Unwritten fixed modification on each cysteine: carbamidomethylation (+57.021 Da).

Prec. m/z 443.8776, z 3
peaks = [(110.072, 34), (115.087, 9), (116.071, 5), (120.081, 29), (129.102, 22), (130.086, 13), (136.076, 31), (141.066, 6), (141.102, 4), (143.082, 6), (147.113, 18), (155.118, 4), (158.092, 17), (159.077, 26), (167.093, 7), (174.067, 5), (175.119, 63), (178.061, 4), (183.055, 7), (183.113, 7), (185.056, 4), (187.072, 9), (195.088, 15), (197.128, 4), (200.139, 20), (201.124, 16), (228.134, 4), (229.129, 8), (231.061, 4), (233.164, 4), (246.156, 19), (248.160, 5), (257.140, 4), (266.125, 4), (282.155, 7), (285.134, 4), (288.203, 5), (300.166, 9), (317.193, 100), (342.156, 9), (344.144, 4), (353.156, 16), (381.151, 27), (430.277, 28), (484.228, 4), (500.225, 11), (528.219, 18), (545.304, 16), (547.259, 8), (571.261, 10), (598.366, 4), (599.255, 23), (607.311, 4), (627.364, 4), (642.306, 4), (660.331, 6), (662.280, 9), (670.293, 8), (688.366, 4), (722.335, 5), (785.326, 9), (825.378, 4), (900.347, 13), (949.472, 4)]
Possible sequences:
  DAGHFAADDIAAR	99%
Bonds covered: 10 of 12; Protein: Spectrin alpha chain isoform X1 (LOC118262349, A0A9R0DVP7); Measured neutral mass: 1328.611 Da
Marked peaks: [(175.119, "y1"), (246.156, "y2"), (317.193, "y3"), (430.277, "y4"), (545.304, "y5"), (660.331, "y6"), (949.472, "y9"), (187.072, "b2"), (381.151, "b4"), (528.219, "b5"), (599.255, "b6"), (670.293, "b7"), (785.326, "b8"), (900.347, "b9"), (158.092, "y1-17"), (229.129, "y2-17"), (300.166, "y3-17"), (159.077, "a2"), (353.156, "a4"), (500.225, "a5"), (571.261, "a6"), (115.087, "internal AA-28"), (143.082, "internal AA"), (167.093, "internal GH-28"), (195.088, "internal GH"), (231.061, "internal DD"), (257.140, "internal HF-28"), (266.125, "internal AGH"), (285.134, "internal HF"), (342.156, "internal GHF"), (344.144, "internal DDI"), (110.072, "imm H"), (120.081, "imm F")]

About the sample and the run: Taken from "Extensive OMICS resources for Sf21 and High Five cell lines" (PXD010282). The study covers Spodoptera frugiperda and Trichoplusia ni. Recorded for this sample: strain: Sf21; material: cells; extract: tryptic peptides, high pH reversed-phase prefractionated; method: MaxQuant Andromeda peak list, HCD FTMS. The peptides result from digestion with trypsin. These are deconvoluted peaks, so an ion of higher charge, the precursor included, can appear at its 1+ m/z.